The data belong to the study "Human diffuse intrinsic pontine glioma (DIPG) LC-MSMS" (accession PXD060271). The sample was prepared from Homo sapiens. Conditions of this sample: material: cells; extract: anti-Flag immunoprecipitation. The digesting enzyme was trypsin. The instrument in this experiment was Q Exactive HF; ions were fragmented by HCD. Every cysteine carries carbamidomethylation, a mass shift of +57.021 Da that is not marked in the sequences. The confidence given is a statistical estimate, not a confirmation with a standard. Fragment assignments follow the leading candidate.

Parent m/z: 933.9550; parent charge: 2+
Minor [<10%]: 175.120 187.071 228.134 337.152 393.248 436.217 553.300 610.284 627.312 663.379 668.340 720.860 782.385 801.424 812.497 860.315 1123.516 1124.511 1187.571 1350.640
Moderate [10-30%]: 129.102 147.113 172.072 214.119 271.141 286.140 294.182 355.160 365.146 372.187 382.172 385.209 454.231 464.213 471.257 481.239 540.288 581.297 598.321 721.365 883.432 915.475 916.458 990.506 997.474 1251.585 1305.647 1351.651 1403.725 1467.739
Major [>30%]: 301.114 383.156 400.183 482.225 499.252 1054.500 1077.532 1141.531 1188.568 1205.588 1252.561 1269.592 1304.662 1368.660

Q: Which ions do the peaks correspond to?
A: 147.113 (y1 +K) | 294.182 (y2 +F) | 393.248 (y3 +V) | 540.288 (y4 +M[+15.9949]) | 668.340 (y5 +Q) | 782.385 (y6 +N) | 883.432 (y7 +T) | 997.474 (y8 +N) | 1054.500 (y9 +G) | 1141.531 (y10 +S) | 1269.592 (y11 +Q) | 1368.660 (y12 +V) | 1467.739 (y13 +V) | 214.119 (b2 +VN) | 271.141 (b3 +G) | 400.183 (b4 +E) | 499.252 (b5 +V) | 598.321 (b6 +V) | 129.102 (y1-H2O) | 990.506 (y9-CH4SO) | 1077.532 (y10-CH4SO) | 1123.516 (y10-H2O) | 1124.511 (y10-NH3) | 1205.588 (y11-CH4SO) | 1251.585 (y11-H2O) | 1252.561 (y11-NH3) | 1304.662 (y12-CH4SO) | 1350.640 (y12-H2O) | 1403.725 (y13-CH4SO) | 382.172 (b4-H2O) | 383.156 (b4-NH3) | 481.239 (b5-H2O) | 482.225 (b5-NH3) | 581.297 (b6-NH3) | 372.187 (a4) | 471.257 (a5) | 172.072 (NG internal) | 187.071 (GE internal) | 228.134 (VQ internal) | 286.140 (GEV internal) | 301.114 (NGE internal) | 385.209 (GEVV internal)

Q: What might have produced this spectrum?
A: VNGEVVQSGNTNQM[+15.9949]VFK, probability 95%

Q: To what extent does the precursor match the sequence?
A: Error +0.7 ppm vs. calculated m/z 933.9544.

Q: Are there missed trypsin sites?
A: No.